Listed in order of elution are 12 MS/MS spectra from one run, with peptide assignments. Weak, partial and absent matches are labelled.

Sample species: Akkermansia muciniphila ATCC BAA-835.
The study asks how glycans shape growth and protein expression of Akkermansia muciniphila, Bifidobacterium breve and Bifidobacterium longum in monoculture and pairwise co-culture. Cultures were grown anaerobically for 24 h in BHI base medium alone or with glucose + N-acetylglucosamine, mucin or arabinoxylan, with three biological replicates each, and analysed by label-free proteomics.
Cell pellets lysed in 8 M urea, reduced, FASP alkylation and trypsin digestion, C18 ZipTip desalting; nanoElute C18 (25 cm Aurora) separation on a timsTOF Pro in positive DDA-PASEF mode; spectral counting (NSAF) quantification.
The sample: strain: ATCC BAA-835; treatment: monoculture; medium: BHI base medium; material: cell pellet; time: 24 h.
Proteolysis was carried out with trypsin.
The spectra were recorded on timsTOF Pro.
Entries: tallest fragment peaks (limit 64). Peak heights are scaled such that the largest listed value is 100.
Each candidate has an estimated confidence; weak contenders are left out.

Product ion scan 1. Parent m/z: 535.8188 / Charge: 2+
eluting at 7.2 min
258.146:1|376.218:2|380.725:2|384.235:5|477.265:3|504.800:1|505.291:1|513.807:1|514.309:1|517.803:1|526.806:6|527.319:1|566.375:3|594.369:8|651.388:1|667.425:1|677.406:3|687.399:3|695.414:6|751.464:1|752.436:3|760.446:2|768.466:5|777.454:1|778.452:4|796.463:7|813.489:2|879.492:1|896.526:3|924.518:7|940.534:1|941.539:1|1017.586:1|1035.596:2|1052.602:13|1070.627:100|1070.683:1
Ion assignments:
| m/z | ion |
|---|---|
| 258.146 | y2-NH3 |
| 376.218 | y3 |
| 384.235 | b3 |
| 477.265 | y4 |
| 526.806 | parent-H2O++ |
| 566.375 | a5 |
| 594.369 | b5 |
| 667.425 | a6 |
| 677.406 | b6-H2O |
| 687.399 | y6 |
| 695.414 | b6 |
| 768.466 | a7 |
| 778.452 | b7-H2O |
| 796.463 | b7 |
| 896.526 | a8 |
| 924.518 | b8 |
| 1070.627 | parent |
Proposed peptides:
  LNRPITTQK (almost certain)
Error: -1.3 ppm; Matched intensity: 81%; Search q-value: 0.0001

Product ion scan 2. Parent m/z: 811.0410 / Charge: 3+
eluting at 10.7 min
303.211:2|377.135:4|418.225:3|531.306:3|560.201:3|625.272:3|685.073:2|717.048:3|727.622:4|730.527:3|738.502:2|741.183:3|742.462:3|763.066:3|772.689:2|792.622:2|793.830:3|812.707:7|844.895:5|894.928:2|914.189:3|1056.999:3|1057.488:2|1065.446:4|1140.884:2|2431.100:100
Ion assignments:
| m/z | ion |
|---|---|
| 418.225 | y4 |
| 531.306 | y5 |
| 793.830 | b13++ |
| 1056.999 | b18++ |
| 2431.100 | parent |
Proposed peptides:
  RYGEPHVAYC(cam)ESHDQALVGDK (about even)

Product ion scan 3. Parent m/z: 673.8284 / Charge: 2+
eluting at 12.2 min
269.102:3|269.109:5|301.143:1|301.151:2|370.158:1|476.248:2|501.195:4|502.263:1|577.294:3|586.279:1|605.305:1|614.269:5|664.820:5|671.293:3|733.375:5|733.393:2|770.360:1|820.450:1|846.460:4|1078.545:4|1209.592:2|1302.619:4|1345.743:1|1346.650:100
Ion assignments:
| m/z | ion |
|---|---|
| 269.109 | b2 |
| 301.151 | y3-NH3 |
| 370.158 | b3 |
| 476.248 | y5 |
| 501.195 | b4 |
| 577.294 | y6 |
| 586.279 | a5 |
| 605.305 | y12++ |
| 614.269 | b5 |
| 664.820 | parent-H2O++ |
| 671.293 | b6 |
| 733.375 | y8 |
| 770.360 | b7 |
| 846.460 | y9 |
| 1078.545 | y11 |
| 1209.592 | y12 |
| 1346.650 | parent |
Proposed peptides:
  HMTMIGVTGTNGK (almost certain)
Error: -4.4 ppm; Matched intensity: 92%; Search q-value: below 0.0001

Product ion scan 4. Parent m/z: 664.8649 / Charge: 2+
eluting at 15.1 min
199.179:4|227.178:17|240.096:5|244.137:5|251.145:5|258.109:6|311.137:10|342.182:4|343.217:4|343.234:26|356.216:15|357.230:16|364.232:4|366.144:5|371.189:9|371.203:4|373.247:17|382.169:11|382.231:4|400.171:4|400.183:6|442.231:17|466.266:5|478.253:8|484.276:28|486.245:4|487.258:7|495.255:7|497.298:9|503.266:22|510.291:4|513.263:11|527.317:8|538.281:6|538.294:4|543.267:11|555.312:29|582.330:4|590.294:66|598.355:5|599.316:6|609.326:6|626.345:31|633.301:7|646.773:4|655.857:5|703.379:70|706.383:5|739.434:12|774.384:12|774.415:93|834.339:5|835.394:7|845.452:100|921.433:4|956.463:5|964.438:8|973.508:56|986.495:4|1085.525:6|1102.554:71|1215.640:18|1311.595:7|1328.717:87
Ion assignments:
| m/z | ion |
|---|---|
| 199.179 | a2 |
| 227.178 | b2 |
| 240.096 | internal-EQ-H2O |
| 258.109 | internal-EQ |
| 343.234 | y3 |
| 356.216 | b3 |
| 371.189 | internal-LEQ |
| 400.183 | internal-EQAA |
| 442.231 | internal-LEQA |
| 466.266 | b4-H2O |
| 478.253 | y9-H2O++ |
| 484.276 | b4 |
| 487.258 | y9++ |
| 503.266 | y4 |
| 527.317 | a5 |
| 538.281 | b5-NH3 |
| 543.267 | y10-NH3++ |
| 555.312 | b5 |
| 590.294 | y5 |
| 598.355 | a6 |
| 599.316 | y11-H2O++ |
| 609.326 | b6-NH3 |
| 626.345 | b6 |
| 655.857 | parent-H2O++ |
| 703.379 | y6 |
| 739.434 | b7 |
| 774.415 | y7 |
| 845.452 | y8 |
| 973.508 | y9 |
| 986.495 | b9 |
| 1085.525 | y10-NH3 |
| 1102.554 | y10 |
| 1215.640 | y11 |
| 1328.717 | parent |
Proposed peptides:
  LLEQAALSC(cam)PVK (almost certain)
Error: -1.3 ppm; Matched intensity: 81%; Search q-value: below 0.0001

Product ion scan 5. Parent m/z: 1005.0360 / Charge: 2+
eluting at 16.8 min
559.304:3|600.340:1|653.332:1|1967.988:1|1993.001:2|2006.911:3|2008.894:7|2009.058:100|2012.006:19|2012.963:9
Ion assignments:
| m/z | ion |
|---|---|
| 559.304 | y5 |
| 653.332 | b7 |
| 2009.058 | parent |
Proposed peptides:
  AGVRPGDVVESVNGIPLDSK (about even)

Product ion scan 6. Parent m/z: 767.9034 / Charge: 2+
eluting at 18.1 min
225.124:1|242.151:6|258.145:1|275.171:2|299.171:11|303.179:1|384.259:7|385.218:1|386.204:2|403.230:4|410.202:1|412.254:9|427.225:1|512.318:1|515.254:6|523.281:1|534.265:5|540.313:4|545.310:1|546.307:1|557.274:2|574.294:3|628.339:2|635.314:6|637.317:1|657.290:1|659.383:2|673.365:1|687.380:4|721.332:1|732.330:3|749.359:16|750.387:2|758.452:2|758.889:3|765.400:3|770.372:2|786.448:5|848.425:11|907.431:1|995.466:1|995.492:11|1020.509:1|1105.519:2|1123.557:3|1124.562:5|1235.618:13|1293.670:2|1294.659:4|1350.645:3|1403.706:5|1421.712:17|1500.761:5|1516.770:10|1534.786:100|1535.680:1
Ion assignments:
| m/z | ion |
|---|---|
| 225.124 | b2-NH3 |
| 242.151 | b2 |
| 258.145 | y2-NH3 |
| 275.171 | y2 |
| 299.171 | b3 |
| 384.259 | a4 |
| 385.218 | y3-H2O |
| 386.204 | y3-NH3 |
| 403.230 | y3 |
| 412.254 | b4 |
| 427.225 | internal-QGLQ |
| 512.318 | a5 |
| 523.281 | b5-NH3 |
| 534.265 | y4 |
| 540.313 | b5 |
| 635.314 | y5 |
| 659.383 | a6 |
| 687.380 | b6 |
| 732.330 | y6-NH3 |
| 749.359 | y6 |
| 758.452 | a7 |
| 758.889 | parent-H2O++ |
| 786.448 | b7 |
| 848.425 | y7 |
| 995.492 | y8 |
| 1123.557 | y9 |
| 1293.670 | y11 |
| 1403.706 | y12-H2O |
| 1421.712 | y12 |
Proposed peptides:
  IQGLQFVNTMQQK (almost certain)
Error: -3.3 ppm; Matched intensity: 46%; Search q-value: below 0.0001
Another precursor seems to contribute: IADPMELHLPDAGR (2+), giving y3 303.179, y5 515.254, y6 628.339, b6 657.290, y7 765.400, b7 770.372, b8 907.431, b9 1020.509, y11 1235.618, y12 1350.645

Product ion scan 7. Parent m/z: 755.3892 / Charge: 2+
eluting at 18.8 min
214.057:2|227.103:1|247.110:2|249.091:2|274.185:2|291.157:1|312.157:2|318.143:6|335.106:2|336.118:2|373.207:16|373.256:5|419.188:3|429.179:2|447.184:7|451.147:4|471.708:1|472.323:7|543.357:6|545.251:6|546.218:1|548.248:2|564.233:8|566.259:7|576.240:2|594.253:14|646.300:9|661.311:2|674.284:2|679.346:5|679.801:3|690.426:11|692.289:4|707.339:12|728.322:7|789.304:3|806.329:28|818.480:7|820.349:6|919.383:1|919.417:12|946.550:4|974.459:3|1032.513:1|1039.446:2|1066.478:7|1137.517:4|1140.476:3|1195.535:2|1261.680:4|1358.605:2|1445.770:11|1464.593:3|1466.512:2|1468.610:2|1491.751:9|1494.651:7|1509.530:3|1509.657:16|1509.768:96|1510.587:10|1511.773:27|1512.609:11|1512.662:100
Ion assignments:
| m/z | ion |
|---|---|
| 249.091 | b2 |
| 274.185 | y2 |
| 336.118 | b3 |
| 373.256 | y3 |
| 451.147 | b4 |
| 472.323 | y4 |
| 543.357 | y5 |
| 546.218 | b5-H2O |
| 564.233 | b5 |
| 674.284 | b6-H2O |
| 690.426 | y6 |
| 692.289 | b6 |
| 818.480 | y7 |
| 820.349 | b7 |
| 946.550 | y8 |
| 974.459 | b9-CH4SO |
| 1137.517 | b10 |
| 1261.680 | y11 |
| 1509.768 | parent |
Proposed peptides:
  TM(ox)SDLQQFAVVVR (highly likely)
Error: -1.2 ppm; Matched intensity: 32%; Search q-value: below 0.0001

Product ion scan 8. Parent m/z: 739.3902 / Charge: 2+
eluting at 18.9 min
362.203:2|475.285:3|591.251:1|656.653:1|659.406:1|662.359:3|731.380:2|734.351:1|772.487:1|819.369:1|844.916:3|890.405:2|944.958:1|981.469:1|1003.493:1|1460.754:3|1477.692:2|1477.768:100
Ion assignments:
| m/z | ion |
|---|---|
| 362.203 | y4 |
| 475.285 | y5 |
| 659.406 | y7 |
| 772.487 | y8 |
| 819.369 | b7 |
| 890.405 | b8 |
| 1003.493 | b9 |
| 1477.768 | parent |
Proposed peptides:
  KAMMEDIAILTGGK (highly likely)
Error: -1.5 ppm; Matched intensity: 85%; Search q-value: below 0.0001

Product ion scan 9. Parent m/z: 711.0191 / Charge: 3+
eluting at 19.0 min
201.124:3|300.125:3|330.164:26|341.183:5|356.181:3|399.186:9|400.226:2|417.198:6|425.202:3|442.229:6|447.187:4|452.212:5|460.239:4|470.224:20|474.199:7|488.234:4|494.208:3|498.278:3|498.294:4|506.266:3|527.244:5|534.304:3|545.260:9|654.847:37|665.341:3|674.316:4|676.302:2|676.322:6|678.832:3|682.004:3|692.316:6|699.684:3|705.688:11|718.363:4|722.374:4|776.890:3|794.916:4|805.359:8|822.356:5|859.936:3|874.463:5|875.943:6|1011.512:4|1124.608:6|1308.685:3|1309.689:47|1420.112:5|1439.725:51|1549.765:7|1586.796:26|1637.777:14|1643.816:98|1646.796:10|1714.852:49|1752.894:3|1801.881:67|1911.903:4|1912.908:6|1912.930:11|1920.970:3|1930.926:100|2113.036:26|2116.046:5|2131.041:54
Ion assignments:
| m/z | ion |
|---|---|
| 201.124 | b2 |
| 330.164 | b3 |
| 399.186 | b4-H2O |
| 417.198 | b4 |
| 460.239 | a5 |
| 470.224 | b5-H2O |
| 488.234 | b5 |
| 506.266 | y10++ |
| 527.244 | b6-H2O |
| 534.304 | internal-PSLHV |
| 545.260 | b6 |
| 654.847 | y13++ |
| 674.316 | b7-H2O |
| 676.322 | y7 |
| 678.832 | b13++ |
| 682.004 | y20+++ |
| 692.316 | b7 |
| 805.359 | b8-H2O |
| 874.463 | y9 |
| 1011.512 | y10 |
| 1124.608 | y11 |
| 1308.685 | y13 |
| 1439.725 | y14 |
| 1586.796 | y15 |
| 1643.816 | y16 |
| 1714.852 | y17 |
| 1801.881 | y18 |
| 1912.930 | y19-H2O |
| 1930.926 | y19 |
| 2131.041 | parent |
Proposed peptides:
  SLESAGFMPSLHVVNAGEASK (almost certain)
Error: -2.9 ppm; Matched intensity: 74%; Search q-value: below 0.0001

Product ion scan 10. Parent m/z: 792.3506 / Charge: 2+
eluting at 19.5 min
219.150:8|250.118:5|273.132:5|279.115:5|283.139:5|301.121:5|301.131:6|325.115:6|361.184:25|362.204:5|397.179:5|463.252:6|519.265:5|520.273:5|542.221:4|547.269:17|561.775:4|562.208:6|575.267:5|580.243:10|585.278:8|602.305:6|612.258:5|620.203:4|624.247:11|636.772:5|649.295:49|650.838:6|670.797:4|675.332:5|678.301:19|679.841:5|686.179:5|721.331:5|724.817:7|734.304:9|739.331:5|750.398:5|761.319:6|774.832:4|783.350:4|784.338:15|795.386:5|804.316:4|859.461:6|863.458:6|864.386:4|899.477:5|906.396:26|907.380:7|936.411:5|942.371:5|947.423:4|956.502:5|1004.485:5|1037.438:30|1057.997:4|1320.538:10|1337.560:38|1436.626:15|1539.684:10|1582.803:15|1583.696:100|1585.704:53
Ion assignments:
| m/z | ion |
|---|---|
| 219.150 | a2 |
| 361.184 | b3 |
| 547.269 | b4 |
| 612.258 | y12++ |
| 649.295 | y7 |
| 678.301 | b5 |
| 783.350 | parent-H2O++ |
| 864.386 | b7 |
| 906.396 | y10 |
| 1037.438 | y11 |
| 1320.538 | y13-NH3 |
| 1337.560 | y13 |
| 1436.626 | y14 |
| 1583.696 | parent |
Proposed peptides:
  FVNWMDAAGEGAGMK (almost certain)
Error: -2.6 ppm; Matched intensity: 50%; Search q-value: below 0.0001

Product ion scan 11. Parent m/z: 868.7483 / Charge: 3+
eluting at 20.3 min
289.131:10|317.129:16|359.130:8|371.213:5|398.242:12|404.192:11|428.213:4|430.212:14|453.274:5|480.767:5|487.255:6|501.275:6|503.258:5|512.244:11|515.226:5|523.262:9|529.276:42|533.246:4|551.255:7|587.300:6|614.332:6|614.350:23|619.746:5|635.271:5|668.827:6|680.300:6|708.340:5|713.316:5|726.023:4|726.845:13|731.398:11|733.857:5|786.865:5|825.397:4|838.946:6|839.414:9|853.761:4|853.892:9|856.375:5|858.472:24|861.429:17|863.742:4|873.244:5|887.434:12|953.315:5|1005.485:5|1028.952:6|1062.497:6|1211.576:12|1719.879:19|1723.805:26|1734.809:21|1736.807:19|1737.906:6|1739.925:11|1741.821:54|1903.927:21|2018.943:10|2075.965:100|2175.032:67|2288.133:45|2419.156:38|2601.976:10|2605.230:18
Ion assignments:
| m/z | ion |
|---|---|
| 289.131 | a3 |
| 317.129 | b3 |
| 428.213 | internal-VEQA |
| 430.212 | b4 |
| 512.244 | b5-NH3 |
| 529.276 | b5 |
| 731.398 | y7 |
| 1903.927 | y17 |
| 2018.943 | y18 |
| 2075.965 | y19 |
| 2175.032 | y20 |
| 2288.133 | y21 |
| 2419.156 | y22 |
Proposed peptides:
  NAMLVGDMPIHSYDTVEQAVQSAK (highly likely)
Error: -5.0 ppm; Matched intensity: 44%; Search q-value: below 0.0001

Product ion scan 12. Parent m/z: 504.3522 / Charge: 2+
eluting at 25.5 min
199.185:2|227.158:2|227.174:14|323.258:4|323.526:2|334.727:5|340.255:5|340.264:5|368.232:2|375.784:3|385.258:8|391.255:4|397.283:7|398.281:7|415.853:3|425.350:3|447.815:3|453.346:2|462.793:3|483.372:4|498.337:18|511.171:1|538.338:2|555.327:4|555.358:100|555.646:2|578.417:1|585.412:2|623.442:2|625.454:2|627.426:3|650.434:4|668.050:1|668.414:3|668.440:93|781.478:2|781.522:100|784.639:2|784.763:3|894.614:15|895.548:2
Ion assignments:
| m/z | ion |
|---|---|
| 227.174 | b2 |
| 334.727 | y6++ |
| 340.255 | b3 |
| 368.232 | y3-NH3 |
| 385.258 | y3 |
| 425.350 | a4 |
| 447.815 | y8++ |
| 453.346 | b4 |
| 498.337 | y4 |
| 538.338 | y5-NH3 |
| 555.358 | y5 |
| 623.442 | b6 |
| 668.440 | y6 |
| 781.522 | y7 |
| 894.614 | y8 |
Proposed peptides:
  ILLLGILPR (almost certain)
Error: -0.4 ppm; Matched intensity: 83%; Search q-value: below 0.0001